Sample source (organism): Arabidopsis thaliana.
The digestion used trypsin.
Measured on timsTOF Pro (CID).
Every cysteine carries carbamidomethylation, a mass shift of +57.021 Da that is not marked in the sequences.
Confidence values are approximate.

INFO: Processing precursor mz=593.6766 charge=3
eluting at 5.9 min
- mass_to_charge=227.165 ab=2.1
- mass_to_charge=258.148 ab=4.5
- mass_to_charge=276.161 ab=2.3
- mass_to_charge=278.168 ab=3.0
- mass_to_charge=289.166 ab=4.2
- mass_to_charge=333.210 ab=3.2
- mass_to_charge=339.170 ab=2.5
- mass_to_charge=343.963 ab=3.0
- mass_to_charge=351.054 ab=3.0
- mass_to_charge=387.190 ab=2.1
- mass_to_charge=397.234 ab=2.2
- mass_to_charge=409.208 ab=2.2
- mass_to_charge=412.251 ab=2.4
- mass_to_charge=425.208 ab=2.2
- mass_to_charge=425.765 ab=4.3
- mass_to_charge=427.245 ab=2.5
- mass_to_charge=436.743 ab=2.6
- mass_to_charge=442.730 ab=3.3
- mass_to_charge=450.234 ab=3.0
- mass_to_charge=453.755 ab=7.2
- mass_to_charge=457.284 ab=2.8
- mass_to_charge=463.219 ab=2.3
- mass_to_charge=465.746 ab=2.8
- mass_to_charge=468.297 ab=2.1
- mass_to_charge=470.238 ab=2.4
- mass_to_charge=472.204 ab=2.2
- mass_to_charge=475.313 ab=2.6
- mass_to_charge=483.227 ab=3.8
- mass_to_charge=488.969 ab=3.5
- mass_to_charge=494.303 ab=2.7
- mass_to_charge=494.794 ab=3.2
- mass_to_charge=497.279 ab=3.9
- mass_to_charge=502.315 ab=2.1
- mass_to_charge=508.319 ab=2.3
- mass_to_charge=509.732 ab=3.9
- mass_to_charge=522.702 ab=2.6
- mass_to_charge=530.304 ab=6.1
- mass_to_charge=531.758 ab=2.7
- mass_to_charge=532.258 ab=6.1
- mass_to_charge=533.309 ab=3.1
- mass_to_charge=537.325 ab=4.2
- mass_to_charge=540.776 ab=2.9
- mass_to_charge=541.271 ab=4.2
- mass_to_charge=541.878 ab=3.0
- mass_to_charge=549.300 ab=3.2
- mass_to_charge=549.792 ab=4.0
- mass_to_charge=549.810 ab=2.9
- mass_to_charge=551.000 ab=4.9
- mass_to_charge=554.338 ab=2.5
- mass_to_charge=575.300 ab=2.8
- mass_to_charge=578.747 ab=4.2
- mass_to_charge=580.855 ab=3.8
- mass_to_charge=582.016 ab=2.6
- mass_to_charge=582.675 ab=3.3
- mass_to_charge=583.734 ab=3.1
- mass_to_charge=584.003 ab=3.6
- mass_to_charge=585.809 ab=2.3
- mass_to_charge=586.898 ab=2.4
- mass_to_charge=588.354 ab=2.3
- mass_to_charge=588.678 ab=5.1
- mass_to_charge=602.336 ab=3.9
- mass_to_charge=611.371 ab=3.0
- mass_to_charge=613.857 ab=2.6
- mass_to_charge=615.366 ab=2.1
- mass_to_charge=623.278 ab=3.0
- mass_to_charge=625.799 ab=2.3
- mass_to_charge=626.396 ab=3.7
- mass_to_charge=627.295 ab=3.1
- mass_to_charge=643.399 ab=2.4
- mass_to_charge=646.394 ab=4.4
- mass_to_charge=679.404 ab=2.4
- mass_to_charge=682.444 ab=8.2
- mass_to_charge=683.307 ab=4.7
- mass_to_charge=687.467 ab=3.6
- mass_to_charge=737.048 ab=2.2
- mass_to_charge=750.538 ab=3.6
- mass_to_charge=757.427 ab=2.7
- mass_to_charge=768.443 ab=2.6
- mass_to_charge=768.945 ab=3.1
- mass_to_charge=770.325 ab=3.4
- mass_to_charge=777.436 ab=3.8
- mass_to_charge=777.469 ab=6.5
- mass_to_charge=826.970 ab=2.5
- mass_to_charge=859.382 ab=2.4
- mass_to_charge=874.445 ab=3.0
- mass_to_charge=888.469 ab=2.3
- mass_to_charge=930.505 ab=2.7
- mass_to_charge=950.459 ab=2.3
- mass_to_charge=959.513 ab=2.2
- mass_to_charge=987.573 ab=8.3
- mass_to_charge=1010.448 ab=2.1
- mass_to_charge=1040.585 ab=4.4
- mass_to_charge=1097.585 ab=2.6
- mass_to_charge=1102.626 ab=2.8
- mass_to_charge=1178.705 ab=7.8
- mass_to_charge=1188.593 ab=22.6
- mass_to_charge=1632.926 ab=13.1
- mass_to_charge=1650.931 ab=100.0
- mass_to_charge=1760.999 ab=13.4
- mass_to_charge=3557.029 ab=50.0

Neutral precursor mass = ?
1778.008 Da. Working: subtract the proton mass 1.00728 from the m/z, then multiply by 3.

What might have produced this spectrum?
KPAEKKPAAEKPVEEK (confident)

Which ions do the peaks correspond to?
ion	m/z
y15+	1650.931
b15+	1632.926
b6+	682.444
b11+	1178.705
y2-H2O+	258.148
b8++	425.765
PAAEK internal	497.279
b11-H2O++	580.855
y14++	777.436
b6-NH3++	333.210
y10++	549.300
y14-H2O++ 13C	768.945
y10-NH3++	540.776
AEKK internal	457.284
y10+	1097.585
y14-H2O++	768.443
b5+	554.338
b13-NH3++	679.404
y2+	276.161
b4-NH3+	409.208
y3-H2O+	387.190

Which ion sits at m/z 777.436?
m/z 777.436: y14++, the last 14 residues (AEKKPAAEKPVEEK), charge 2+.